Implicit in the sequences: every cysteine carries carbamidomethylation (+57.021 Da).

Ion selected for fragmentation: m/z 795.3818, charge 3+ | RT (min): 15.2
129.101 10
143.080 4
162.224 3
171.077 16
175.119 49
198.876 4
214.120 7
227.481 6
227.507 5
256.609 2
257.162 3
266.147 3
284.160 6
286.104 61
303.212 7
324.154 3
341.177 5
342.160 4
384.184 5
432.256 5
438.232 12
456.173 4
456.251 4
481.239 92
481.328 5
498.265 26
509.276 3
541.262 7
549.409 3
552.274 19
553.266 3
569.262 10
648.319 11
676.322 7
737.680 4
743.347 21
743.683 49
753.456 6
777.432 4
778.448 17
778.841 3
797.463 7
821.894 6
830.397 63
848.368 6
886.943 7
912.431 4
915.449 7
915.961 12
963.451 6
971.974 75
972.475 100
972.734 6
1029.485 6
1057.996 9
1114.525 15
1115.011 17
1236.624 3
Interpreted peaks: 175.119 y1 +R | 303.212 y2 +K | 432.256 y3 +E | 676.322 y5 +ED | 848.368 y7 +GD | 830.397 y15^2 | 886.943 y16^2 +L | 915.449 y17^2 +G | 971.974 y18^2 +P(ox) | 1029.485 y19^2 +D | 1057.996 y20^2 +G | 1114.525 y21^2 +P(ox) | 743.347 y21^3 | 821.894 y15-NH3^2 | 963.451 y18-NH3^2 | 129.101 a2 | 143.080 internal P(ox)G-CO | 171.077 internal P(ox)G | 284.160 internal P(ox)GL | 286.104 internal P(ox)GD | 456.173 internal P(ox)GDP(ox)G | 743.683 y21^3 isotope | 972.475 y18^2 isotope
Peptide candidates:
1) GVP(ox)GDP(ox)GLP(ox)GRP(ox)GTTIGDEDEKR, 0.75

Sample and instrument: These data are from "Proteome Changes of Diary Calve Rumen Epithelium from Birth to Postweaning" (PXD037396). Species of origin: Bos taurus. The protein sample was treated with trypsin for digestion. Instrument used: Q Exactive HF. Fragmentation used: HCD.